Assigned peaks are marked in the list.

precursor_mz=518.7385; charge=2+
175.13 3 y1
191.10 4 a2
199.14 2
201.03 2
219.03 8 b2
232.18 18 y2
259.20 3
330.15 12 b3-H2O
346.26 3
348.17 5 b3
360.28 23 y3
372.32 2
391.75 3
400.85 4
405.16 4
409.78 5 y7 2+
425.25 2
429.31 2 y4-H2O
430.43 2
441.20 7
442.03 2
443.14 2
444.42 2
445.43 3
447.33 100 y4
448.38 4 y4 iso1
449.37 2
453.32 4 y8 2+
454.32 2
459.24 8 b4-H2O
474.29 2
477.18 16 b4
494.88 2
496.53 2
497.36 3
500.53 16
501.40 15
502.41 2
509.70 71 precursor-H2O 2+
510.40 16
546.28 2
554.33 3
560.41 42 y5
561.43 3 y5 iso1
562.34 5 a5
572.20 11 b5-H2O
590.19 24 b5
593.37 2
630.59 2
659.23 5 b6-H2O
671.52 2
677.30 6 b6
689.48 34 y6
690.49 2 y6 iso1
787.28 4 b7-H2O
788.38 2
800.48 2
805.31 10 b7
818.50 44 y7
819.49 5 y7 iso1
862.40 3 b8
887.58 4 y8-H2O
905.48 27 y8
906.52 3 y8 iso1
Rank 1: MSEELSQGR (99%)
PTMs: none; Calculated mass: 1035.4655 Da; Precursor error: -3.0 ppm; Explained intensity: 81%; Bonds covered: 8 of 8; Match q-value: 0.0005; Neutral mass: 1035.462 Da; Residues whose order the peaks leave open: none

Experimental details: Biological source: Magallana gigas. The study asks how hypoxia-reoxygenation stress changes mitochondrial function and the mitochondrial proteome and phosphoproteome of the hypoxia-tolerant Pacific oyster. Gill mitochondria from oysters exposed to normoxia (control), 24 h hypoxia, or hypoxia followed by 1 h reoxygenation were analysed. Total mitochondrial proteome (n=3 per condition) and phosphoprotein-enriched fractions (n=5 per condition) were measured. The sample: material: gill mitochondria. The proteins underwent trypsin digestion. The peptide ions were fragmented by CID. Fragment m/z values are accurate only to about 0.5.